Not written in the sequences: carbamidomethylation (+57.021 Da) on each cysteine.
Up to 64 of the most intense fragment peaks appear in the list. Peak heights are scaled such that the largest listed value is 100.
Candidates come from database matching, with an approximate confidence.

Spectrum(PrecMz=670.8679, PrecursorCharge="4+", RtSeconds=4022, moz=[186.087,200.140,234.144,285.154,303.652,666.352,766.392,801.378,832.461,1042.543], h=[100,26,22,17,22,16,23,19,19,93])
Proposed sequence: GQVLAKPGSITPHTHFTAEVYVLSK
Estimated confidence: 60%
Neutral mass: 2679.442 Da
What each peak is: 234.14 y2, 766.39 y13^2, 1042.54 y19^2, 832.46 y23^3, 186.09 b2, 285.15 b3, 666.35 p-18^4, 200.14 int. AK

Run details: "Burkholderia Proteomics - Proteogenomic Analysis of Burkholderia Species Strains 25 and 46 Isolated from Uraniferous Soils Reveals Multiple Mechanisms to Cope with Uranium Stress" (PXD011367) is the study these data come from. The sample material stems from Burkholderia sp. H5.7(2011). The sample: strain: SRS-46; genome: SAMN08567954; material: cells; treatment: untreated (no uranium); dose: 0 µM uranium; time: 1 day; medium: 4 M medium with 0.04% yeast extract. Protease for the digest: trypsin. Tandem mass spectra were obtained on Q Exactive.